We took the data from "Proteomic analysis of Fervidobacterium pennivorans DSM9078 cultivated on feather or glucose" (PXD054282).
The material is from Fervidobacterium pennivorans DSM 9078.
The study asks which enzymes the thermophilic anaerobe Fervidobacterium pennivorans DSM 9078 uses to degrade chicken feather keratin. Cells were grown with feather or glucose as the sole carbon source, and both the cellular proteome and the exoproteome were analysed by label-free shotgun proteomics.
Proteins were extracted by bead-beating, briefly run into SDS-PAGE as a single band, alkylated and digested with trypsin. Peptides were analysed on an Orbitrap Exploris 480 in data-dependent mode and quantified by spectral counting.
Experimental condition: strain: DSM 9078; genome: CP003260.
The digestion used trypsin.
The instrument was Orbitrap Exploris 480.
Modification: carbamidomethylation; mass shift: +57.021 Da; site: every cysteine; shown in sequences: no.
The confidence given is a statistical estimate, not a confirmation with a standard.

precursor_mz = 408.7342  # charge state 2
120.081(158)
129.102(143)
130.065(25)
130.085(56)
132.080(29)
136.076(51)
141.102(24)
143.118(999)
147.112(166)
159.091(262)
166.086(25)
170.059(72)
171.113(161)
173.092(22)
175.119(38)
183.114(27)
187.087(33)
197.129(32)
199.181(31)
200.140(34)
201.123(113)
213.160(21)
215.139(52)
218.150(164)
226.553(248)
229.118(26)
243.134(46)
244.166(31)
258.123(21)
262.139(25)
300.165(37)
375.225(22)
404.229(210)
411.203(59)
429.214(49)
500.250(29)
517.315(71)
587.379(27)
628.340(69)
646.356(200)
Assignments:
147.11,y1
218.15,y2
404.23,y3
517.32,y4
646.36,y5
171.11,b2
129.10,y1-H2O
130.09,y1-NH3
200.14,y2-H2O
201.12,y2-NH3
628.34,y5-H2O
143.12,a2
215.14,int IE-CO
243.13,int IE
258.12,int WA
411.20,int EIW-H2O
429.21,int EIW
500.25,int EIWA
159.09,W immonium
Sequence: GIEIWAK
Match confidence: very strong
Modifications: none
Matched intensity: 74%
Bonds covered: 5 of 6
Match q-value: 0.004
Protein match: Tetratricopeptide repeat protein (Ferpe_1288, H9UCX5)
Protein's organism: Fervidobacterium pennivorans
Observed mass: 815.454 Da
Specificity: one end was not made by the enzyme
Order not shown by the fragments: G1-I2